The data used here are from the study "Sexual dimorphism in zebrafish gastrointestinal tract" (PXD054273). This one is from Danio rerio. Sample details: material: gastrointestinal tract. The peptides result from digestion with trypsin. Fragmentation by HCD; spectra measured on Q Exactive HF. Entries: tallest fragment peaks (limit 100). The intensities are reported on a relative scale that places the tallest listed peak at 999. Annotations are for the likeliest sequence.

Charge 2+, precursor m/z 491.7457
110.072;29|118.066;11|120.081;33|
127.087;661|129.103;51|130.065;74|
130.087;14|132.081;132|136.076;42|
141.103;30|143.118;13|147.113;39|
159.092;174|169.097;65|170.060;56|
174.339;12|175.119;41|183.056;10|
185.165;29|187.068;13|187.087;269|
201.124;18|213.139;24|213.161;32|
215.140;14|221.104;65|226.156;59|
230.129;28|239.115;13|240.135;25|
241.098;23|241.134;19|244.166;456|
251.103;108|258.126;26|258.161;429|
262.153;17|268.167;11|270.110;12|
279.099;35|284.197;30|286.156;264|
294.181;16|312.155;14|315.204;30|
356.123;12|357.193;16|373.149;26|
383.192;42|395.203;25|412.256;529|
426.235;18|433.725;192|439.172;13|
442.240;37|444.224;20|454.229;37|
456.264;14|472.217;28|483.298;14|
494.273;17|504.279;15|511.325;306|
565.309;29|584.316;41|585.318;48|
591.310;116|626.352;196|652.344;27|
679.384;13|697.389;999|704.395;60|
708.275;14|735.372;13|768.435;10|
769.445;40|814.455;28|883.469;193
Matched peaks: {"136.076": "immonium Y", "175.119": "y1", "251.103": "a2", "262.153": "y2", "279.099": "b2", "504.279": "y4", "591.310": "y5", "704.395": "y6"}
Best candidate: DYISIESR
Confidence: 90%
Also possible: none close
Chemical formula: C42H67N11O16
Error: +0.1 ppm
Bond coverage: 5 of 7
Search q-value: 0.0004
Measured neutral mass: 981.477 Da